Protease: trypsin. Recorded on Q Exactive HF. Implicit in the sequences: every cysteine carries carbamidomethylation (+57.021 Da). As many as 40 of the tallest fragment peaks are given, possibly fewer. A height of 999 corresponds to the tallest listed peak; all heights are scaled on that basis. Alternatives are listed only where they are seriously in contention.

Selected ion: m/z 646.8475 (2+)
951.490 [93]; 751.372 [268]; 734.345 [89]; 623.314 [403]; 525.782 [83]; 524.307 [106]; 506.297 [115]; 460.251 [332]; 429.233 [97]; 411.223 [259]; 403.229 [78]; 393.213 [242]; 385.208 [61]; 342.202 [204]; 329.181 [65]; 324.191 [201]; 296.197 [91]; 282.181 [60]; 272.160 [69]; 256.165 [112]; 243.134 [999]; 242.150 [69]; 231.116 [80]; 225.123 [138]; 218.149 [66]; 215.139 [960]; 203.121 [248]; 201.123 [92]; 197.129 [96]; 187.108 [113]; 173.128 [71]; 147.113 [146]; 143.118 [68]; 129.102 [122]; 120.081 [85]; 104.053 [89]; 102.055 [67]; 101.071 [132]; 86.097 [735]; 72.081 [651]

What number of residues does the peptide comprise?
A total of 13 residues.

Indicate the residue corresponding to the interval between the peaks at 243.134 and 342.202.
The two peaks differ by 99.068; this matches valine (V), residue mass 99.068.

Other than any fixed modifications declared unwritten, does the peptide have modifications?
No, nothing to report.

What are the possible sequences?
- EIVSLQYGGGAAK 99%

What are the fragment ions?
- 147.113: y1
- 218.149: y2
- 403.229: y5
- 460.251: y6
- 623.314: y7
- 751.372: y8
- 951.490: y10
- 525.782: y11++
- 243.134: b2
- 342.202: b3
- 429.233: b4
- 129.102: y1-H2O
- 201.123: y2-NH3
- 272.160: y3-NH3
- 329.181: y4-NH3
- 734.345: y8-NH3
- 225.123: b2-H2O
- 324.191: b3-H2O
- 411.223: b4-H2O
- 524.307: b5-H2O
- 102.055: a1
- 215.139: a2
- 187.108: internal-VS
- 242.150: internal-LQ
- 72.081: imm(V)
- 86.097: imm(L/I)
- 101.071: imm(Q)

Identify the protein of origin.
Protein transport protein SEC31 (CNAG_04803, J9VT51), residues 209 to 221.

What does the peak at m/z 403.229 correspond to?
m/z 403.229 is labelled y5, which refers to the last 5 residues (GGAAK), charge 1+.

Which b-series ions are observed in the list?
b2, b3 and b4.